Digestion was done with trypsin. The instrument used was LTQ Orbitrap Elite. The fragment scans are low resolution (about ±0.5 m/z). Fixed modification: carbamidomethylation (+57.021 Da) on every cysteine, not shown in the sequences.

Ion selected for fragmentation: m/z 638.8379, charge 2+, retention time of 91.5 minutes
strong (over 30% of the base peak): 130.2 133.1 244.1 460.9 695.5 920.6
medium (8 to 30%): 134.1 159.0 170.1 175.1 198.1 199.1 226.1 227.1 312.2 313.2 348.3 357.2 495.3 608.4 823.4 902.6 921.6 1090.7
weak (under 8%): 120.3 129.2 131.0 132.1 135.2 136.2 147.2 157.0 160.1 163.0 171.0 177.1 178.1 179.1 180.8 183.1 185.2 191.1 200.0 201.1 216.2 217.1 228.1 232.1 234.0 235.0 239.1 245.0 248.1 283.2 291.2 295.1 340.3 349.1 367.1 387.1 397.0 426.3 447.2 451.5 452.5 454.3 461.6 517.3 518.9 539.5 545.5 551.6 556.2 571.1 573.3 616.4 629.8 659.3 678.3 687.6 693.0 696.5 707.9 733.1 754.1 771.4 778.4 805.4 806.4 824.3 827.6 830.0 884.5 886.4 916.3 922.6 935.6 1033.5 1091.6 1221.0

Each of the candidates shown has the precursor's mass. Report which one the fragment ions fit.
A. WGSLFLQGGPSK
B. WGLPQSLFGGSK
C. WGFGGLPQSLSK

(B)
Looking at matched b and y ions, we get 8 for A, 17 for B and 10 for C.

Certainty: firm
What each peak is:
129.2: y_1-H2O
130.2: y_1-NH3
147.2: y_1
226.1: b_2-H2O
244.1: b_2
291.2: y_3
348.3: y_4
357.2: b_3
426.3: a_4
454.3: b_4
460.9: y_9++
495.3: y_5
608.4: y_6
695.5: y_7
696.5: y_7 13C
805.4: y_8-H2O
823.4: y_8
824.3: y_8 13C
920.6: y_9
921.6: y_9 13C
1090.7: y_11
1091.6: y_11 13C